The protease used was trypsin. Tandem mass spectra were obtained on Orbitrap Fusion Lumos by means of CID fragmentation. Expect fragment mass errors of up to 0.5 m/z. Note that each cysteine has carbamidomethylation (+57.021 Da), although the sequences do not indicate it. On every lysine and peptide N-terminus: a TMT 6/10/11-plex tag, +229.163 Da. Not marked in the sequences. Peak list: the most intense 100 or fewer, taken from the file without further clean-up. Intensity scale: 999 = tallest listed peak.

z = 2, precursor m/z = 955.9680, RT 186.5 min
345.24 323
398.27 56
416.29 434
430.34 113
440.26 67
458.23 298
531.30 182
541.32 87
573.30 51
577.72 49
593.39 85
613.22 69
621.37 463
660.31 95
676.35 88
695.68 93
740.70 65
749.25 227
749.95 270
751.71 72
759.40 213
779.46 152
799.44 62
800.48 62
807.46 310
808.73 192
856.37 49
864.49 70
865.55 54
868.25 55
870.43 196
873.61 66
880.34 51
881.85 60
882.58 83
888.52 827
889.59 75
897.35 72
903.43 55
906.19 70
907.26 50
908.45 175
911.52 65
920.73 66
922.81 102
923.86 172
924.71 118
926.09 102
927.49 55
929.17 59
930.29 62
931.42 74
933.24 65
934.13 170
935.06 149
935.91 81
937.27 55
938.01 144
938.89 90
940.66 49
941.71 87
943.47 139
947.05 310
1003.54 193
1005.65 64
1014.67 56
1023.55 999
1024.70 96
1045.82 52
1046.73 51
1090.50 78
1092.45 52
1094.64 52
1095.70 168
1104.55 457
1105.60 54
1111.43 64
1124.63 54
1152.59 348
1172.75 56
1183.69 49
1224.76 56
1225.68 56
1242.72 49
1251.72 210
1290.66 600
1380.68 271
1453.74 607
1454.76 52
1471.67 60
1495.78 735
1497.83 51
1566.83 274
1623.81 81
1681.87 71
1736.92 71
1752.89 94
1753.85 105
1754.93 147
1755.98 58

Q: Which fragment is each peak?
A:
ion	m/z
b6+	1023.55
y7+	888.52
b10+	1495.78
y11+	1453.74
y10+	1290.66
b3+	621.37
y9+	1104.55
y3+	416.29
b7+	1152.59
b1+	345.24
prec-H2O++	947.05
b4+	807.46
b2+	458.23
y12+	1566.83
b9+	1380.68
y6+	759.40
b8+	1251.72
y7-H2O+	870.43
y8+	1003.54
y4+	531.30
b5+	908.45
a4+	779.46
a2+	430.34
b6+ M+1	1024.70
y5+	660.31
a3+	593.39
b11+	1623.81
y7+ M+1	889.59
b12+	1736.92
b2-H2O+	440.26
b6-H2O+	1005.65
y3-H2O+	398.27
a7+	1124.63
y9+ M+1	1105.60
y11+ M+1	1454.76

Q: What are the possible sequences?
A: DIYWTDEVEDQLR
Chance of being right: 99%

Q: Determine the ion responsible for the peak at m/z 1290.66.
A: That peak, m/z 1290.66, is y10+: the last 10 residues (WTDEVEDQLR), charge 1+.

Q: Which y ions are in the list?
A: y3, y4, y5, y6, y7, y8, y9, y10, y11 and y12.

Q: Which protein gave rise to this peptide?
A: Ribonuclease inhibitor (Rnh1, P29315), residues 431 to 443.

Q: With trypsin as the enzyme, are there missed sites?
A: No missed cleavages.